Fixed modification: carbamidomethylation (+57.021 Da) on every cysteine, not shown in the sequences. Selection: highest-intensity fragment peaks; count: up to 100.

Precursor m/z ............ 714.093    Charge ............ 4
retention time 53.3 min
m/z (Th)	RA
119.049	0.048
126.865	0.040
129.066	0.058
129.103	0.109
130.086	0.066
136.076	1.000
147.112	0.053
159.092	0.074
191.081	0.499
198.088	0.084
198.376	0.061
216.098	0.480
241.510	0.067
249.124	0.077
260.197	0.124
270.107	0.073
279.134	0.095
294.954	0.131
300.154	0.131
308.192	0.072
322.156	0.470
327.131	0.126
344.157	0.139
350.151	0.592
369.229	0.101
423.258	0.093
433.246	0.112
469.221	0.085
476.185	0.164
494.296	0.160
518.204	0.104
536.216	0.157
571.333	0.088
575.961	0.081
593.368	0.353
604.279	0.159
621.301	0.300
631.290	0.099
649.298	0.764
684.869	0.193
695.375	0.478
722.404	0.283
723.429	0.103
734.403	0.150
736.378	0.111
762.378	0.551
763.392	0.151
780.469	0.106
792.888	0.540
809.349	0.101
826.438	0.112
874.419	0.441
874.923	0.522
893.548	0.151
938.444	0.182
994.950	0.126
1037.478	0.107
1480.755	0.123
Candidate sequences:
  YWGEIISQQYNFDRDNTEVAYLK at M+1 | 90%
Formula: C130H186N32O41 | Theoretical neutral mass: 2851.3453 Da | Share of listed intensity explained: 66% | Backbone bonds with an ion: 13 of 22 | Protein match: Insulin-degrading enzyme (IDE, P14735) | Species: Homo sapiens | Stretches of unproven order: Y1-W2, G3-E4, S7-Q8, N11-T17
Peak labels: 129.103 [y1-H2O] | 130.086 [y1-NH3] | 136.076 [imm. Y] | 147.112 [y1] | 159.092 [imm. W] | 198.088 [internal-SQ-H2O] | 216.098 [internal-SQ] | 260.197 [y2] | 300.154 [internal-GEI] | 322.156 [a2] | 344.157 [internal-SQQ] | 350.151 [b2] | 423.258 [y3] | 494.296 [y4] | 518.204 [b4-H2O] | 536.216 [b4] | 593.368 [y5] | 621.301 [a5] | 631.290 [b5-H2O] | 649.298 [b5] | 722.404 [y6] | 762.378 [b6] | 792.888 [y13++] | 874.419 [y14++] | 874.923 [y14++ iso1] | 938.444 [y15++] | 1037.478 [y17-NH3++]

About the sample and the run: The analysed material came from Homo sapiens. Protein digestion was performed with trypsin. Fragmentation type: HCD.